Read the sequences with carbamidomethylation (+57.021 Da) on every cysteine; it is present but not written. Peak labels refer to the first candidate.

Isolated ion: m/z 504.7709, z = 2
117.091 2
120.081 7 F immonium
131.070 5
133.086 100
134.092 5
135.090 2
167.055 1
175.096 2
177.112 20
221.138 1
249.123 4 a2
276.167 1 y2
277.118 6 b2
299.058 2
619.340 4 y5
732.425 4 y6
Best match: FEILTETR, 90%
Mass error: -1.5 ppm
Observed mass: 1007.527 Da
Residues whose order the peaks leave open: F1-E2, L4-E6, T7-R8

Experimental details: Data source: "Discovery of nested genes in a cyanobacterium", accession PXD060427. Derived from Synechocystis sp. PCC 6803. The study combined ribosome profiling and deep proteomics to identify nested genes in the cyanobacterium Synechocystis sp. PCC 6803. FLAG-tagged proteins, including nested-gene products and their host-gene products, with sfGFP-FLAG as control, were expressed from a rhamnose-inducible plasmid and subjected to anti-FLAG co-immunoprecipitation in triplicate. Recorded for this sample: strain: PCC 6803; material: cells; genotype: wild type with plasmid pVZ322S expressing Slr1079-3xFLAG; treatment: bait: Slr1079-3xFLAG; time: 24 h after rhamnose induction; medium: CD medium (high-density cultivation); extract: anti-FLAG co-immunoprecipitation eluate. Digestion of the proteins employed trypsin. Spectra were acquired on Q Exactive HF. These are deconvoluted peaks, so an ion of higher charge, the precursor included, can appear at its 1+ m/z.